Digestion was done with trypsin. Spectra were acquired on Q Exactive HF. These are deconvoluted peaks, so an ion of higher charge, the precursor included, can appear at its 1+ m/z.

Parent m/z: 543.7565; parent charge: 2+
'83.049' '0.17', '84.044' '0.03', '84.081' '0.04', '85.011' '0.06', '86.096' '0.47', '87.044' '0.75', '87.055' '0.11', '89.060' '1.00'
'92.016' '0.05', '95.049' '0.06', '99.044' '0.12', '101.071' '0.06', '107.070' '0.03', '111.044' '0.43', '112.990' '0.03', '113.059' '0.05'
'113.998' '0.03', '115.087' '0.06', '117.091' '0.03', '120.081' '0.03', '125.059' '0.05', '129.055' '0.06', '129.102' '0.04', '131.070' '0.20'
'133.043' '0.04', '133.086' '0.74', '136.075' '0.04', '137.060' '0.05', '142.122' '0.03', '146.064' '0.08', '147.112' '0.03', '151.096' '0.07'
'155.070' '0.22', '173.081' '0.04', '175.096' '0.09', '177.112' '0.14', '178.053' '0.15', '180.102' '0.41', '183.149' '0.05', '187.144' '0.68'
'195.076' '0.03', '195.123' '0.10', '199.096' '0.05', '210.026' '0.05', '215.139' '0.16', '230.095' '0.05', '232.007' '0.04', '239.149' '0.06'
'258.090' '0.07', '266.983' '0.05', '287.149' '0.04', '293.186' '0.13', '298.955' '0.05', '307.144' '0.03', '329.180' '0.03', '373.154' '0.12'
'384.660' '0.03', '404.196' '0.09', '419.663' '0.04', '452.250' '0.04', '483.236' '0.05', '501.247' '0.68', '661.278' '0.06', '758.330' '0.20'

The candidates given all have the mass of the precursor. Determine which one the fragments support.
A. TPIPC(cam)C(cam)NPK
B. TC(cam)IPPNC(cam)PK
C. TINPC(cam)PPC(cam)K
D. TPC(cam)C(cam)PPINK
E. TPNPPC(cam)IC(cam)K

C, which is TINPC(cam)PPC(cam)K. Matched b and y ions stand at 1 for A, 2 for B, 8 for C, 1 for D and 2 for E.

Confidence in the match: 99%
Fragment matches: Imm-K-17 84.081 | Imm-L/I 86.096 | Imm-N 87.055 | y1-18 129.102 | Imm-C(cam) 133.043 | y1 147.112 | a2 187.144 | b2 215.139 | y2 307.144 | b3 329.180 | y3 404.196 | y4-18 483.236 | y4 501.247 | y5 661.278 | y6 758.330